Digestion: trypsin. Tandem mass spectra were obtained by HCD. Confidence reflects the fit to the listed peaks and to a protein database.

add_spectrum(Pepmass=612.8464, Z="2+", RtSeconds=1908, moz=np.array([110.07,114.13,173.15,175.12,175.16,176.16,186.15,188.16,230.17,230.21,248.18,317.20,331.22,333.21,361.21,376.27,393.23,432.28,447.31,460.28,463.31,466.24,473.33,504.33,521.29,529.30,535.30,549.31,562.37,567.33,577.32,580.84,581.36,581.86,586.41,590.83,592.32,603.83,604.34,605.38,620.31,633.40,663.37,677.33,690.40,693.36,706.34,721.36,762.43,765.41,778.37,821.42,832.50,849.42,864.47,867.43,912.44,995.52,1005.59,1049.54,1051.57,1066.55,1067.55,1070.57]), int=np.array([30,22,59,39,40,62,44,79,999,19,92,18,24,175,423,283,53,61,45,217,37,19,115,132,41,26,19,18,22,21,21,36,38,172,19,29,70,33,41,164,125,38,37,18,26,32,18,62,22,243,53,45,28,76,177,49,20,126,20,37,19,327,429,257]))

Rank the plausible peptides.
(tmt)-MVC(cam)TGAK(tmt) (firm)

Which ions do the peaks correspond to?
230.17 (whole tag), 333.21 (a1), 361.21 (b1), 376.27 (y1), 432.28 (a2), 447.31 (y2), 460.28 (b2), 504.33 (y3), 592.32 (a3), 603.83 (parent-H2O++), 605.38 (y4), 620.31 (b3), 693.36 (a4), 721.36 (b4), 765.41 (y5), 778.37 (b5), 821.42 (a6), 849.42 (b6), 864.47 (y6)

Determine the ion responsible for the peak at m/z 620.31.
The peak at m/z 620.31 comes from b3, that is, the first 3 residues (MVC), charge 1+.

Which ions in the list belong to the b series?
b1, b2, b3, b4, b5 and b6.

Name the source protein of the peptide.
TATA-box-binding protein (TBP, P20226, Homo sapiens), residues 219 to 225 (not unique: other genes encoding it, 2).